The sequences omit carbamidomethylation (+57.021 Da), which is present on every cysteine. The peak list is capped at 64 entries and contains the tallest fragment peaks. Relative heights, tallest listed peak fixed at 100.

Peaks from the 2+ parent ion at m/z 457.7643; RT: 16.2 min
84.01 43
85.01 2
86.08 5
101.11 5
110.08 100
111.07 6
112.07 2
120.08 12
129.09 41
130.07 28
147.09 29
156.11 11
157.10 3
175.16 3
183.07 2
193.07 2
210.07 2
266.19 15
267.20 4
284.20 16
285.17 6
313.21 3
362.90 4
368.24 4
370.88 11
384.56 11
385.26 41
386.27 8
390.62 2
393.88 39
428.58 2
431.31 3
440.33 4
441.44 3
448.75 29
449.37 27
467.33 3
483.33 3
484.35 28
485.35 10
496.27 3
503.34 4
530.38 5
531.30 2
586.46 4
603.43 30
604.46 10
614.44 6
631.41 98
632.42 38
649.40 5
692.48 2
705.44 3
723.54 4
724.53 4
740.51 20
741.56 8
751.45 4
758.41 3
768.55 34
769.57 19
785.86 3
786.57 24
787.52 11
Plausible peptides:
1. RLDVFHK (99%)
Calculated mass: 913.5134 Da | Precursor error: +0.7 ppm | Intensity explained: 67% | Backbone bonds with an ion: 5 of 6 | From protein: Adenylate kinase, putative (TGME49_224900, A0A125YJX9) | Residues: 207-213
Fragment assignments:
84.01 43 ?
85.01 2 ?
86.08 5 Imm-L/I
101.11 5 ?
110.08 100 Imm-H
111.07 6 ?
112.07 2 ?
120.08 12 Imm-F
129.09 41 a1
130.07 28 ?
147.09 29 y1
156.11 11 ?
157.10 3 ?
175.16 3 ?
183.07 2 ?
193.07 2 ?
210.07 2 ?
266.19 15 y2-H2O
267.20 4 ?
284.20 16 y2
285.17 6 ?
313.21 3 ?
362.90 4 ?
368.24 4 b3-NH3
370.88 11 y6-H2O(2+)
384.56 11 ?
385.26 41 b3
386.27 8 b3 M+1
390.62 2 ?
393.88 39 ?
428.58 2 ?
431.31 3 y3
440.33 4 ?
441.44 3 ?
448.75 29 precursor-H2O(2+)
449.37 27 ?
467.33 3 b4-NH3
483.33 3 ?
484.35 28 b4
485.35 10 b4 M+1
496.27 3 ?
503.34 4 ?
530.38 5 y4
531.30 2 y4 M+1
586.46 4 ?
603.43 30 a5
604.46 10 ?
614.44 6 b5-NH3
631.41 98 b5
632.42 38 b5 M+1
649.40 5 ?
692.48 2 ?
705.44 3 ?
723.54 4 ?
724.53 4 ?
740.51 20 a6 or y6-H2O
741.56 8 ?
751.45 4 b6-NH3
758.41 3 y6
768.55 34 b6
769.57 19 b6 M+1
785.86 3 ?
786.57 24 ?
787.52 11 ?

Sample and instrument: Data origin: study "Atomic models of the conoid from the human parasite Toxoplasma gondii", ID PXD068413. Organism(s): Toxoplasma gondii. Digestion: trypsin. Instrument | Orbitrap Eclipse. Fragments were measured at unit resolution, so match them within 0.5 m/z.